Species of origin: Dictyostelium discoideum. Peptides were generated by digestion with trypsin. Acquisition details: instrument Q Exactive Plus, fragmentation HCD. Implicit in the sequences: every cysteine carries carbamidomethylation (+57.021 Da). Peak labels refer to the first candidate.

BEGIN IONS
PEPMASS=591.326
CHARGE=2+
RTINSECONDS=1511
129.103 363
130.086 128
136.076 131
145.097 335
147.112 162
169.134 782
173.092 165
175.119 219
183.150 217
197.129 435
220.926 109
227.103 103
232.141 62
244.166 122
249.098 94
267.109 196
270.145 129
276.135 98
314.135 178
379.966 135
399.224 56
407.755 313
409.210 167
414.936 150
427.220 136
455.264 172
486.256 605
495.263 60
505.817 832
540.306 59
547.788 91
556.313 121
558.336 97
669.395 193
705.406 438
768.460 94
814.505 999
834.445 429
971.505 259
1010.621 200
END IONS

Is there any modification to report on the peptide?
No, none to report.

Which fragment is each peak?
y1: 175.119
y2: 232.141
y5: 558.336
y6: 705.406
y7: 834.445
y8: 971.505
y8 2+: 486.256
y7-NH3 2+: 409.210
b9-H2O 2+: 495.263
a2: 183.150

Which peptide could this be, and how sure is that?
1. PIHEFQVVGR [0.99]

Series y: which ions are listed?
y1, y2, y5, y6, y7 and y8.